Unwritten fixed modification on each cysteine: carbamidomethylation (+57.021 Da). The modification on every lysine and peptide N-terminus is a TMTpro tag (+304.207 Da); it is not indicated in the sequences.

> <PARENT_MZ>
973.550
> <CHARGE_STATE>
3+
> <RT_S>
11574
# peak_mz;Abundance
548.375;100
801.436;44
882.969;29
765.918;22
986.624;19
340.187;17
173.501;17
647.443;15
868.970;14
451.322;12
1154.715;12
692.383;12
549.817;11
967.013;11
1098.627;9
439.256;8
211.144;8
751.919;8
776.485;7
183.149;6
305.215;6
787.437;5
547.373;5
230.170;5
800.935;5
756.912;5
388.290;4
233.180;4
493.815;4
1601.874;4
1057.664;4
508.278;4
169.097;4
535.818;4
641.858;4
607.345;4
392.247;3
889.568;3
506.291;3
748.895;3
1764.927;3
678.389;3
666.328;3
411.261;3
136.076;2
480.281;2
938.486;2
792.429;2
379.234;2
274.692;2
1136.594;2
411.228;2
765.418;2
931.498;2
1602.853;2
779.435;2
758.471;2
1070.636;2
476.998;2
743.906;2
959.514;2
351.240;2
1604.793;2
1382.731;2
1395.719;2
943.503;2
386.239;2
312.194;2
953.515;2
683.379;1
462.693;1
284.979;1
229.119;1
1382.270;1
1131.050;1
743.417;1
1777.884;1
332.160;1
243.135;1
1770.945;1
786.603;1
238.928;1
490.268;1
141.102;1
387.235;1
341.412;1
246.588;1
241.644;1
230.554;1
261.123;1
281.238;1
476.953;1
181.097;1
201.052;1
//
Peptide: SNCKPSTFAYPAPLEVPK, confident, 99%
Mods: only the fixed ones
Chemical formula: C115[13C]21H215N25[15N]6O36S
Calculated monoisotopic mass: 2917.6193 Da
Matched intensity: 76%
Bond coverage: 16 of 17
From protein: 26S proteasome non-ATPase regulatory subunit 1 (Psmd1, Q3TXS7)
Position in protein: 804-821
Ions assigned: {"y1": 451.32, "y2": 548.38, "y2(2+)": 274.69, "y3": 647.44, "y4": 776.49, "y5": 889.57, "y6": 986.62, "y6(2+)": 493.82, "y7": 1057.66, "y8": 1154.72, "b1": 392.25, "b2": 506.29, "b3": 666.33, "b4": 1098.63, "b4(2+)": 549.82, "b6(2+)": 641.86, "b7(2+)": 692.38, "b8(2+)": 765.92, "b9": 1601.87, "b9(2+)": 801.44, "b10": 1764.93, "b10(2+)": 882.97, "b11(2+)": 931.50, "b12(2+)": 967.01, "b15(2+)": 1136.59, "y4-H2O": 758.47, "b7-H2O(2+)": 683.38, "b8-H2O(2+)": 756.91, "b9-H2O(2+)": 792.43, "a4": 1070.64, "int PA-CO": 141.10, "int PA": 169.10, "int PL-CO": 183.15, "int PL": 211.14, "int EV": 229.12, "int LE": 243.14, "int YP": 261.12, "int AYP": 332.16, "int PLE": 340.19, "int PAPL": 379.23, "int APLE": 411.23, "int PLEV": 439.26, "int PAPLE": 508.28, "int PAPLEV": 607.35, "immonium Y": 136.08, "tag ion": 305.22}

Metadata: The sample was taken from Mus musculus. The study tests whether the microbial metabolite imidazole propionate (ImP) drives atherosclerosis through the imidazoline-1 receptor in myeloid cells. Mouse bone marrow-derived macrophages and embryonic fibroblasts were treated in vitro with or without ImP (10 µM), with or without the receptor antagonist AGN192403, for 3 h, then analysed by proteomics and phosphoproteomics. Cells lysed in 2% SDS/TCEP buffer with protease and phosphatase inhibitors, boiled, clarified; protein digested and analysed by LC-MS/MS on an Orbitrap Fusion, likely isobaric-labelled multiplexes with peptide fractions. The digest was prepared with trypsin. The spectra come from Orbitrap Fusion, and fragmentation was by HCD.